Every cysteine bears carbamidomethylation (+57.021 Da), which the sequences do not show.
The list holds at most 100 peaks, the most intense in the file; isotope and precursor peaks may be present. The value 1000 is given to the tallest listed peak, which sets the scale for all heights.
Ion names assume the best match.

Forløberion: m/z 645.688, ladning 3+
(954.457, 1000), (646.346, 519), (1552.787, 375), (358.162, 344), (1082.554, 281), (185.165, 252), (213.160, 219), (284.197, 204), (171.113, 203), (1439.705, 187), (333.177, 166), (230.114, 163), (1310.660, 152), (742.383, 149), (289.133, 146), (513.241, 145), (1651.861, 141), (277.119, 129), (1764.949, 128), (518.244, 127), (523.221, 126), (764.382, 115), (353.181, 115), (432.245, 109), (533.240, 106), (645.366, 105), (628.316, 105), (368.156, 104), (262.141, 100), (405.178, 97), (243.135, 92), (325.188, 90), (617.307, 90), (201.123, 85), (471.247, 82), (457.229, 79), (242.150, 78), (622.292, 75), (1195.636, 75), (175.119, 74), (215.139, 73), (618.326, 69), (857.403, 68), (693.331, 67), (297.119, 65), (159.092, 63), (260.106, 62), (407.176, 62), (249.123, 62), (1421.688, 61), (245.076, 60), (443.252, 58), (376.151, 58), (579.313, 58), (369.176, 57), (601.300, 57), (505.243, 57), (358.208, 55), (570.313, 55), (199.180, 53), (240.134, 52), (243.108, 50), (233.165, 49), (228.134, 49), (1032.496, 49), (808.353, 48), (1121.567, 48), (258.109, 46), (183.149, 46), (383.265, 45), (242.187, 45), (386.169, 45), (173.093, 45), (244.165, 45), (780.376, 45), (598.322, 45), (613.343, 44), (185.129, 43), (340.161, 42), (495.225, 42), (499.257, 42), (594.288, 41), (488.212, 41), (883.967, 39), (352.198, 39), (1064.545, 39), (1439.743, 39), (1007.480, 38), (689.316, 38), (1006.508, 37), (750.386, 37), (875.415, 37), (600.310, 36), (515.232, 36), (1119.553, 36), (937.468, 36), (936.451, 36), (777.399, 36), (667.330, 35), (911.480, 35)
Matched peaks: 262.141 [y2] | 333.177 [y3] | 432.245 [y4] | 579.313 [y5] | 742.383 [y6] | 857.403 [y7] | 954.457 [y8] | 1082.554 [y9] | 1195.636 [y10] | 598.322 [y10(2+)] | 1310.660 [y11] | 1439.705 [y12] | 1552.787 [y13] | 1651.861 [y14] | 1764.949 [y15] | 171.113 [b2] | 284.197 [b3] | 383.265 [b4] | 936.451 [y8-18] | 1064.545 [y9-18] | 1421.688 [y12-18] | 358.162 [internal LED] | 376.151 [internal PDY] | 457.229 [internal VLED] | 471.247 [internal LEDL] | 523.221 [internal PDYF] | 622.292 [internal PDYFV]
First choice: GIIVLEDLKPDYFVADK (prob. 99%)
Share of listed intensity explained: 45%
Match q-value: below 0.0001
Observed mass: 1934.042 Da
Residues whose order the peaks leave open: G1-I2, D16-K17

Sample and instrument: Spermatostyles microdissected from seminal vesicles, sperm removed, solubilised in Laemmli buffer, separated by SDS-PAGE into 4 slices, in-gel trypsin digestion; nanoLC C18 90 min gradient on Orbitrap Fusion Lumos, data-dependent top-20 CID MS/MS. Recorded for this sample: organism: Cuerna striata; material: spermatostyles (pooled from several males); extract: SDS-PAGE gel slice, in-gel tryptic digest; fraction: gel slice 4. Enzyme: trypsin. Acquired on Orbitrap Fusion Lumos.